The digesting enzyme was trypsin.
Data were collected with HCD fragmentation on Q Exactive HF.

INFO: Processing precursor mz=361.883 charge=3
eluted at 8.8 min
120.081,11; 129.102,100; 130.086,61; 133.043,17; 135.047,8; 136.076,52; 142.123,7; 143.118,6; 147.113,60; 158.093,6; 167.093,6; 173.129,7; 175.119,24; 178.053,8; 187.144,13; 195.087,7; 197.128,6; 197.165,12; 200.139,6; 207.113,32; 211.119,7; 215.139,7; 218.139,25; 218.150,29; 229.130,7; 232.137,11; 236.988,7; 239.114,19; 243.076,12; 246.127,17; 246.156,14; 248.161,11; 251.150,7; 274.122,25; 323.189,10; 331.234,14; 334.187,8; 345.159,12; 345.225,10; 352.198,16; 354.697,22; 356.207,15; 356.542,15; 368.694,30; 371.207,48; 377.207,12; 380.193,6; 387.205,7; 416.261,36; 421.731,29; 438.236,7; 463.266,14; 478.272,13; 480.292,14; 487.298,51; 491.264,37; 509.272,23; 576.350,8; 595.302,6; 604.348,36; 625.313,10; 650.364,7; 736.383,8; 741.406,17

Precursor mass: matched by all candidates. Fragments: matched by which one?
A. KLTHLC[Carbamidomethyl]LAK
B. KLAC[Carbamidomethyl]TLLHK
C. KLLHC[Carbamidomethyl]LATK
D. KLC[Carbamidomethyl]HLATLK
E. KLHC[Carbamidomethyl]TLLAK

Chosen: A (KLTHLC[Carbamidomethyl]LAK).

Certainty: near certain
Peak annotations: y1-18 (129.10), y1-17 (130.09), C(cam) immonium (133.04), y1 (147.11), y2-18 (200.14), y2 (218.15), b4-17^2+ (232.14), y3 (331.23), internal LTH-18 (334.19), internal C[Carbamidomethyl]LA (345.16), internal LTH (352.20), prec-17^3+ (356.21), prec-17^3+ 13C (356.54), b6-17^2+ (368.69), y6^2+ (371.21), b6^2+ (377.21), internal LC[Carbamidomethyl]L (387.21), y7^2+ (421.73), b4-17 (463.27), y8^2+ (478.27), b4 (480.29), y4 (491.26), b5-17 (576.35), y5 (604.35), b6-17 (736.38), y6 (741.41)